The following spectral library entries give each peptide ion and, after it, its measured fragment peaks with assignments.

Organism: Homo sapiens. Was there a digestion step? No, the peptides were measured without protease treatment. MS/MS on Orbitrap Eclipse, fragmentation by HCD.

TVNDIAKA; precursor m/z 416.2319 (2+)
101.071	56;
102.055	22;
110.071	32;
111.044	19;
115.087	13;
118.086	16;
120.081	15;
122.081	16;
128.107	41;
129.055	27;
129.102	334;
133.086	19;
134.081	160;
141.102	13;
155.118	32;
157.097	16;
166.053	12;
173.129	999 [a2];
183.113	26 [b2-H2O];
184.073	11;
185.092	13;
200.140	115 [y2-H2O];
201.124	125 [b2];
202.082	26 [internal ND-CO];
218.150	168 [y2];
226.155	24;
229.118	27 [internal DI];
230.077	155 [internal ND];
244.213	11;
255.196	14;
263.106	12;
289.187	136 [y3];
313.235	63;
315.167	36 [b3];
321.884	25;
326.136	19;
327.967	19;
329.146	20 [internal VND];
343.162	191 [internal NDI];
344.977	26;
345.977	79;
346.975	15;
356.243	70;
397.172	14;
402.272	47 [y4];
414.199	66 [internal NDIA];
430.195	17 [b4];
470.236	21;
472.227	73;
481.286	13;
517.298	27 [y5];
534.235	23;
546.789	14;
555.298	31;
557.316	47;
560.302	12;
585.312	27;
587.297	14;
587.797	14;
614.315	36 [b6];
631.341	207 [y6];
686.358	19;
714.354	23;
730.409	24 [y7]
ID confidence: 0.99

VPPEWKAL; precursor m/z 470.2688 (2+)
110.071	93;
120.081	307;
123.117	97;
126.055	68;
127.087	183;
129.102	617;
132.102	444 [y1];
136.076	90;
141.102	122;
155.082	123;
159.092	125 [imm W];
168.139	203;
169.097	83;
169.134	688 [a2];
183.149	89;
184.074	138;
197.129	315 [b2];
199.108	79;
199.181	69;
200.140	78;
202.108	131;
203.139	357 [y2];
227.103	314;
233.165	160;
298.156	236;
306.175	68;
315.182	372;
320.172	65;
320.191	103;
331.235	204 [y3];
341.190	80;
346.183	119;
355.188	106;
355.710	272;
369.708	103;
372.209	410 [y6²⁺];
386.220	67 [internal WKA];
389.198	68;
413.183	309 [internal PEW];
420.736	999 [y7²⁺];
435.256	69;
446.262	146;
510.235	102 [internal PPEW];
517.315	228 [y4];
541.279	299 [internal PEWK];
568.300	67;
594.307	151;
611.342	73;
612.317	325 [internal PEWKA];
638.332	178 [internal PPEWK];
639.338	247;
667.372	89;
668.384	85;
672.406	333;
680.365	113;
710.412	329;
714.330	75;
727.380	67;
738.407	481;
743.411	659 [y6];
772.450	142;
773.443	118;
781.450	124;
809.444	248
ID confidence: 0.99